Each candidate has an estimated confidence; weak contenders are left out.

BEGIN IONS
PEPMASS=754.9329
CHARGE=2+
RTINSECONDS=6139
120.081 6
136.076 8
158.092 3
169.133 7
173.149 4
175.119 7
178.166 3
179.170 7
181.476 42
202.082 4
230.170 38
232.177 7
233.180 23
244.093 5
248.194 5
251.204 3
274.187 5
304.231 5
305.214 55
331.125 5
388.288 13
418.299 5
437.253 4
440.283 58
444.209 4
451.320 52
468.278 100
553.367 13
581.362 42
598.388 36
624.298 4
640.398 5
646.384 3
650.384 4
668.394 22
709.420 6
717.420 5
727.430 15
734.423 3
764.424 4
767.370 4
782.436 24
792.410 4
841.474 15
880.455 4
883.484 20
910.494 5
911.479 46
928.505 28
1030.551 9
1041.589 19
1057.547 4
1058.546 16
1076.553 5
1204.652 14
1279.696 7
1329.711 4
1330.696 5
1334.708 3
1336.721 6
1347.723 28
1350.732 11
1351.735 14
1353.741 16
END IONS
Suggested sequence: (tmtpro)-YISNEFK(tmtpro)
Confidence: tentative, 50%
Alternative assignments: (tmtpro)-YLSNEFK(tmtpro) (tentative, 50%)
Measured neutral mass: 1507.851 Da
Assigned peaks for the leading candidate: F immonium (120.081) | Y immonium (136.076) | int. SN (202.082) | int. NE (244.093) | intact tag (305.214) | int. SNE (331.125) | a1 (440.283) | int. ISNE (444.209) | y1 (451.320) | b1 (468.278) | a2 (553.367) | b2 (581.362) | y2 (598.388) | a3 (640.398) | b3-H2O (650.384) | b3 (668.394) | y3-H2O (709.420) | y3 (727.430) | b4-H2O (764.424) | b4 (782.436) | y4 (841.474) | a5 (883.484) | y5-H2O (910.494) | b5 (911.479) | y5 (928.505) | a6 (1030.551) | y6 (1041.589) | b6 (1058.546)

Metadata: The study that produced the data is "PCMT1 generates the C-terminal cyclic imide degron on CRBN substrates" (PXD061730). The study covers Homo sapiens and Mus musculus. Sample details: run type: fraction series; material: hippocampus; tmt channels: wild type and Crbn knockout mice (4 each); fraction: 14. Proteins were proteolysed with trypsin. Measured on Orbitrap Eclipse (HCD).